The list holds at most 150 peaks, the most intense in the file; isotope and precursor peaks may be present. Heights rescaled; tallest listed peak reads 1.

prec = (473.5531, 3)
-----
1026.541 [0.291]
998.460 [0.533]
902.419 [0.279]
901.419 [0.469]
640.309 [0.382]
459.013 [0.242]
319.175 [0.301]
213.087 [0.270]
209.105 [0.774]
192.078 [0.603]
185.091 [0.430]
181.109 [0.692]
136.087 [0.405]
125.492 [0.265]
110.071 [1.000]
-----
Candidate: AHPDPSSSPSHGSR, fairly confident
PTMs: none; Formula: C57H87N21O22; Theoretical neutral mass: 1417.6335 Da; Precursor error: +2.8 ppm; Matched intensity: 55%; Bonds covered: 3 of 13; Neutral mass: 1417.637 Da
Peak identities:
H immonium 110.071
b2+ 209.105
a2+ 181.109
y9+ 901.419
y3+ 319.175
y9+ M+1 902.419
int(PD) 213.087

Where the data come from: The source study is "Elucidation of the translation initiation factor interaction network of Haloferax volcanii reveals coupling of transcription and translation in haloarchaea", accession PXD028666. The sample material stems from Haloferax volcanii. Sample details: material: cytoplasmic extract, nickel affinity eluate; extract: His6-tag co-affinity isolation, tryptic digest. The peptides result from digestion with trypsin. Fragment spectra were generated by HCD and measured on LTQ Orbitrap Velos.